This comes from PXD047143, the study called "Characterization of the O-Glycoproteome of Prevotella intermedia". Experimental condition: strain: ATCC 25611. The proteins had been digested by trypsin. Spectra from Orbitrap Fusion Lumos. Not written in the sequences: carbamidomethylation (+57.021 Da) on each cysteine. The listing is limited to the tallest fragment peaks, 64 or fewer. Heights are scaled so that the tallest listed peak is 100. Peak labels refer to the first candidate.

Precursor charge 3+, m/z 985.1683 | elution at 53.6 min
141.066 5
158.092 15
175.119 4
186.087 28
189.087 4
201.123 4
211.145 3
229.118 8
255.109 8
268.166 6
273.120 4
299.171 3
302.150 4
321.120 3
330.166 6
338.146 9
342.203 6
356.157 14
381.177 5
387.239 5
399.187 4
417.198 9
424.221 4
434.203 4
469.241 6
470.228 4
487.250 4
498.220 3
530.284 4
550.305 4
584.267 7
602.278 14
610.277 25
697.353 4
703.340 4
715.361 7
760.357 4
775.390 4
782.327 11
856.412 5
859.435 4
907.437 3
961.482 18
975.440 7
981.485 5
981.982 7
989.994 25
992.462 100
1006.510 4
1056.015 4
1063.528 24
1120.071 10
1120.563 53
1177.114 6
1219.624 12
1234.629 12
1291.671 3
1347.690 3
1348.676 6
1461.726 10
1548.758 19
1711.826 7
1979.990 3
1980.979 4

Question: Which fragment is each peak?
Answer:
175.119  y1
610.277  y4
782.327  y6
992.462  y8
1120.563  y9
1219.624  y10
1347.690  y11
1461.726  y12
1548.758  y13
1711.826  y14
856.412  y14++
961.482  y16++
989.994  y17++
1063.528  y18++
1120.071  y19++
186.087  b2
273.120  b3
487.250  b5
602.278  b6
715.361  b7
975.440  y8-NH3
981.485  y17-NH3++
255.109  b3-H2O
356.157  b4-H2O
469.241  b5-H2O
470.228  b5-NH3
584.267  b6-H2O
697.353  b7-H2O
158.092  a2
189.087  internal-ST
201.123  internal-LD-CO
211.145  internal-PL
229.118  internal-LD
268.166  internal-GPL
302.150  internal-FGP
330.166  internal-TLD
342.203  internal-LDI
417.198  internal-STLD
703.340  internal-PLYSNQ
981.982  y17-NH3++ M+1

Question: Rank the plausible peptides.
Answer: NASTLDIIFGPLYSNQVKPLGDFCQR [99%]